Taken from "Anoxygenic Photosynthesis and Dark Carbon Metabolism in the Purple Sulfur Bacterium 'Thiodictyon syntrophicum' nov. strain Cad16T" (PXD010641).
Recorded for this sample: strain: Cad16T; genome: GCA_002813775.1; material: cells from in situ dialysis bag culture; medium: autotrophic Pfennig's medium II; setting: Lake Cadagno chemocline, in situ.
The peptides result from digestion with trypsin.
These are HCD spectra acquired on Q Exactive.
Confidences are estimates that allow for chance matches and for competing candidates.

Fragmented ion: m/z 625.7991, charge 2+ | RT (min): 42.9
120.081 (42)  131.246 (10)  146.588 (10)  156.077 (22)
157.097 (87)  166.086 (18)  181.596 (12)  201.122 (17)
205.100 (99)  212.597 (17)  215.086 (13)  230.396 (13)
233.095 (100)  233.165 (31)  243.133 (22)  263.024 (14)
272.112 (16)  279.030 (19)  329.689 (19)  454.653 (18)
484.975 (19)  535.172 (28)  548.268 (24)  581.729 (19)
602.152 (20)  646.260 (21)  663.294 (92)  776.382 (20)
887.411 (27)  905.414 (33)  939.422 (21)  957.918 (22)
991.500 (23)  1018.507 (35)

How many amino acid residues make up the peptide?
Residue count: 11.

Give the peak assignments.
- y5, 548.268
- y6, 663.294
- y7, 776.382
- y8, 905.414
- y9, 1018.507
- b2, 233.095
- y8-H2O, 887.411
- b2-H2O, 215.086
- a2, 205.100
- int(IE), 243.133

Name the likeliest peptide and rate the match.
TMIELDGTENK
Reliability: very high

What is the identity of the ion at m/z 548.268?
Peak m/z 548.268 -> y5: the last 5 residues (GTENK), charge 1+.

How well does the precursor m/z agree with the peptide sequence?
Error in ppm: -1.9 (calculated m/z 625.8003).

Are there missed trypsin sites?
Zero.

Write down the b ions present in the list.
b2.